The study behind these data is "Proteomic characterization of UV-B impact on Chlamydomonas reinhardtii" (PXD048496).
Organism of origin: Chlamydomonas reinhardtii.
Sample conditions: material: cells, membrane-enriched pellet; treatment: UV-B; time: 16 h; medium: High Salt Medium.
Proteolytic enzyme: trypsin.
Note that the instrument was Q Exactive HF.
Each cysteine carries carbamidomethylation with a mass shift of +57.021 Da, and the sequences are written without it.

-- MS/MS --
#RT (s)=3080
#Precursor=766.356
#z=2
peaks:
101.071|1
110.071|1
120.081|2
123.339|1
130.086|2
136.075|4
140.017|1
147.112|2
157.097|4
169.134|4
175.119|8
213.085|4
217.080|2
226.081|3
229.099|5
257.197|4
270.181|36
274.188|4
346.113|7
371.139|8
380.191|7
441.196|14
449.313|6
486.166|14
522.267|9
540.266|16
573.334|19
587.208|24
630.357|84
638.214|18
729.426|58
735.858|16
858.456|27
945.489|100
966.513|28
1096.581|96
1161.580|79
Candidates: {"CLN(-nh3)DTSEVGGEIVR": 0.75, "something else": 0.25}
Peaks accounted for:
630.36  y6
1161.58  y11
729.43  y7
587.21  b5
573.33  y5
486.17  b4
175.12  y1
371.14  b3
157.10  int. VG
274.19  y2
217.08  int. DT